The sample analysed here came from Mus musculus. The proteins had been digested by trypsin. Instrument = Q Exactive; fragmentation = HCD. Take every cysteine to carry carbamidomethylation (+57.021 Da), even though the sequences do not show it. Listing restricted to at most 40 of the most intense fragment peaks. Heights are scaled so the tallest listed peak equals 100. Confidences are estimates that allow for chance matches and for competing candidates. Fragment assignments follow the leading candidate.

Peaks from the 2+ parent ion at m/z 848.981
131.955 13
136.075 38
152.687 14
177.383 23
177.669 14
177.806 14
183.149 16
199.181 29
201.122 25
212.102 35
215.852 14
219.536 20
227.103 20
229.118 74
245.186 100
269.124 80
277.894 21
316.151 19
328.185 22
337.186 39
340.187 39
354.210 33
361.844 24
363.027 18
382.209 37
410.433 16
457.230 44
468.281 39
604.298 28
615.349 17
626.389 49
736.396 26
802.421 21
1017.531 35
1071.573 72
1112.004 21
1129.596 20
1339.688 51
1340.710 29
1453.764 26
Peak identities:
245.19	y2 +LL
626.39	y6
229.12	b2 +LD
328.19	b3 +V
457.23	b4 +E
604.30	b5 +F
1071.57	b9
1339.69	b12 +PNG
201.12	a2
269.12	internal PNG
340.19	internal PLE
382.21	internal PNGI
468.28	internal KPLE
Hits:
1. LDVEFKPLEPNGILL	confident, 99%
Formula: C80H129N17O23 | Theoretical neutral mass: 1695.9447 Da | Bond coverage: 7 of 14 | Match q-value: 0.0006 | From protein: Basement membrane-specific heparan sulfate proteoglycan core protein (Hspg2, Q05793) | Residues: 3270-3284 | Protein's organism: Mus musculus | Neutral mass: 1695.947 Da | Peptide ends: one end was not made by the enzyme | Residues whose order the peaks leave open: L1-D2, K6-E9, P10-G12